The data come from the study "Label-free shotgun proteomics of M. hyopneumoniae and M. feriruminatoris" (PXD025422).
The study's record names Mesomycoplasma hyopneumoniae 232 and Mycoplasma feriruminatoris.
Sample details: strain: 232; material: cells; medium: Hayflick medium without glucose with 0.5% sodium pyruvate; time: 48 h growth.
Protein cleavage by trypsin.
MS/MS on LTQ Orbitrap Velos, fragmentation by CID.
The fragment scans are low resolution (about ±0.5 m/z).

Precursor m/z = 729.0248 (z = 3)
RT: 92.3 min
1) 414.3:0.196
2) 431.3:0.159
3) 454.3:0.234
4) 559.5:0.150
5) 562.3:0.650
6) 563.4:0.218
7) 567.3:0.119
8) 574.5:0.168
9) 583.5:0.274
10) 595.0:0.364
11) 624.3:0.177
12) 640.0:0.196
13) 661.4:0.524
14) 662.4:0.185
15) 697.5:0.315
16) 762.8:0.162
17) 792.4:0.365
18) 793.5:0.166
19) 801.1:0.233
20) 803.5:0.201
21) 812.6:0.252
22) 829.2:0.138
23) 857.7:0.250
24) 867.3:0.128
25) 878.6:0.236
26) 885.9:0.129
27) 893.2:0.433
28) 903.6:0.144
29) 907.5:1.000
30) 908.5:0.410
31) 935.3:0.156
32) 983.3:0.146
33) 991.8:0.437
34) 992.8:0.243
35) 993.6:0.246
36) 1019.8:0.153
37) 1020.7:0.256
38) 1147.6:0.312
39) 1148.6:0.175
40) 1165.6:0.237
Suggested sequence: EASLAIAHGADEIDMVMNIGK, probability 0.99
Mods: none
Theoretical neutral mass: 2184.0555 Da
Backbone bonds with an ion: 11 of 20
Source protein: Deoxyribose-phosphate aldolase (deoC, Q600B2)
Position in protein: 76-96
Taxon: Mesomycoplasma hyopneumoniae
Precursor neutral mass: 2184.053 Da
Peak labels:
y4-NH3: 414.3
y4: 431.3
b5-H2O or y8²⁺: 454.3
y5: 562.3
y5 iso1: 563.4
b6-H2O: 567.3
b12-H2O²⁺: 574.5
b12²⁺: 583.5
b13²⁺: 640.0
y6: 661.4
y6 iso1: 662.4
b14²⁺: 697.5
b15²⁺: 762.8
y7: 792.4
y15²⁺: 801.1
b16-H2O²⁺: 803.5
b16²⁺: 812.6
y16²⁺: 857.7
y17²⁺: 893.2
y8: 907.5
y8 iso1: 908.5
b18²⁺: 935.3
b19²⁺: 991.8
b12-H2O: 1147.6
b12-H2O iso1: 1148.6
b12: 1165.6